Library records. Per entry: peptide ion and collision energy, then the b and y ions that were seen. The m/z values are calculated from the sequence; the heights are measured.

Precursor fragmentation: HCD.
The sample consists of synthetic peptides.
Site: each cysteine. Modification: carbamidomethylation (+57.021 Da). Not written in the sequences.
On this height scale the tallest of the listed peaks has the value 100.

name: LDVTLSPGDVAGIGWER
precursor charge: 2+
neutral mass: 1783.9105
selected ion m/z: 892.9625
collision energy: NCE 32
Peak m/z	intensity [%]	label
1457.738	7	y_14
1356.691	13	y_13
1243.607	56	y_12
1156.575	100	y_11
1059.522	10	y_10
1002.500	4	y_9
887.473	24	y_8
788.405	13	y_7
717.368	11	y_6
660.346	3	y_5
629.350	3	b_6
622.307	3	y_12++
578.791	8	y_11++
547.262	15	y_4
542.318	4	b_5
490.241	1	y_3
429.234	18	b_4
328.187	10	b_3
304.162	2	y_2
229.118	18	b_2
175.119	8	y_1
//

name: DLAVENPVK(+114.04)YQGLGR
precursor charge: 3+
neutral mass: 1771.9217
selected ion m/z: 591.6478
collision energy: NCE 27
Peak m/z	intensity [%]	label
1374.712	3	y_11
1245.670	6	y_10
1243.632	1	b_10
1131.627	33	y_9
1080.568	4	b_9
1034.574	6	y_8
935.506	29	y_7
838.430	5	b_8
772.913	82	y_13++
739.362	2	b_7
737.394	35	y_12++
693.368	74	y_6
687.860	31	y_11++
642.309	6	b_6
623.339	45	y_10++
622.320	2	b_10++
566.317	100	y_9++
540.788	2	b_9++
530.305	28	y_5
528.266	4	b_5
517.791	4	y_8++
468.257	15	y_7++
402.246	55	y_4
399.224	10	b_4
347.188	2	y_6++
345.224	6	y_3
300.155	55	b_3
265.656	1	y_5++
232.140	13	y_2
229.118	78	b_2
175.119	4	y_1
//

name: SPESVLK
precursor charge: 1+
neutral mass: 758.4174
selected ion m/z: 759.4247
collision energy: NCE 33
Peak m/z	intensity [%]	label
672.393	23	y_6
613.319	43	b_6
575.340	13	y_5
500.235	77	b_5
446.297	77	y_4
401.167	100	b_4
359.265	30	y_3
314.135	87	b_3
260.197	62	y_2
185.092	38	b_2
147.113	30	y_1
//